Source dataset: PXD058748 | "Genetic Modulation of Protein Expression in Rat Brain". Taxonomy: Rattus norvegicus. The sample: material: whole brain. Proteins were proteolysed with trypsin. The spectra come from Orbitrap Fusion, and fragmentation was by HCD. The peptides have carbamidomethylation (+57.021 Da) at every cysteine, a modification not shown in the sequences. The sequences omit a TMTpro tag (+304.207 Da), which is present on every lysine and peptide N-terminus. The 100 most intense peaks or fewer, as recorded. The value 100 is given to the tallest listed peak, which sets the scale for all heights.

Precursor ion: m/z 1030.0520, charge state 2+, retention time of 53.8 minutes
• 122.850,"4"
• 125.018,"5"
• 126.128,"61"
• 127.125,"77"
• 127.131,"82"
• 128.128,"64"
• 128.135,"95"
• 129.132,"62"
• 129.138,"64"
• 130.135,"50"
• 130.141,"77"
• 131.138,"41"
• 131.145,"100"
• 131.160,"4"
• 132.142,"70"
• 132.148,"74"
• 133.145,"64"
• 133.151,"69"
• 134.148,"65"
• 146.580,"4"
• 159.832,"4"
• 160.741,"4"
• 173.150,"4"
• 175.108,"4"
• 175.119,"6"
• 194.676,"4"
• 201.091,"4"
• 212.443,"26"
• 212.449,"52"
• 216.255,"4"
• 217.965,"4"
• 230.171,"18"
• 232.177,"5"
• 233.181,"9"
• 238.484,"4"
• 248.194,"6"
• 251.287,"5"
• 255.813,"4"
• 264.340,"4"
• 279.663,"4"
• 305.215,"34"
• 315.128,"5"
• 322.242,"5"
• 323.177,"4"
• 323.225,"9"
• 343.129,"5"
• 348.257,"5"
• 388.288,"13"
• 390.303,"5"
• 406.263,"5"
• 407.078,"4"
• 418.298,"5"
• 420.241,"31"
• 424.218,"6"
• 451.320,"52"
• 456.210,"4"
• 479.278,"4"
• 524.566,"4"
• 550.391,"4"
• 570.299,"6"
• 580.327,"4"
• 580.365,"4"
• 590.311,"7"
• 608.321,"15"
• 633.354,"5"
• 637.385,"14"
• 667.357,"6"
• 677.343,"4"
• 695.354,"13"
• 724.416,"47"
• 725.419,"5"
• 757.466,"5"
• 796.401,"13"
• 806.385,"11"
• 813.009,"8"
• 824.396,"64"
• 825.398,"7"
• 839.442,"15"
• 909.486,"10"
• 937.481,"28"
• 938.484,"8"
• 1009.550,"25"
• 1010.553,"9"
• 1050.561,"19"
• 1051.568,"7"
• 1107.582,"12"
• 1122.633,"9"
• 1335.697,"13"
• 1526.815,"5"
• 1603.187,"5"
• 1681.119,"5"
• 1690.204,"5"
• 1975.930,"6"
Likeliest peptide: DSTSELLGLDSGEK (prob. 0.90)
Modifications: only the fixed ones; Molecular formula: C75[13C]14H149N17[15N]4O33; Monoisotopic mass: 2058.0978 Da; Precursor mass error: -4.0 ppm; Share of listed intensity explained: 83%; Backbone bonds with an ion: 12 of 13; Protein: Ribosomal protein S6 kinase delta-1 (Rps6kc1, A0A0G2KB60); Location: 602-615; Protein's organism: Rattus norvegicus; Neutral mass: 2058.089 Da; Stretches of unproven order: S2-T3
Ions assigned:
126.128 → tag reporter
127.125 → tag reporter
127.131 → tag reporter
128.128 → tag reporter
128.135 → tag reporter
129.132 → tag reporter
129.138 → tag reporter
130.135 → tag reporter
130.141 → tag reporter
131.138 → tag reporter
131.145 → tag reporter
132.142 → tag reporter
132.148 → tag reporter
133.145 → tag reporter
133.151 → tag reporter
134.148 → tag reporter
305.215 → tag ion
420.241 → b1
451.320 → y1
479.278 → a2
580.327 → a3
580.365 → y2
590.311 → b3-H2O
608.321 → b3
637.385 → y3
667.357 → a4
677.343 → b4-H2O
695.354 → b4
724.416 → y4
725.419 → y4 13C
796.401 → a5
806.385 → b5-H2O
824.396 → b5
825.398 → b5 13C
839.442 → y5
909.486 → a6
937.481 → b6
938.484 → b6 13C
1009.550 → y7
1010.553 → y7 13C
1050.561 → b7
1051.568 → b7 13C
1107.582 → b8
1122.633 → y8
1335.697 → b10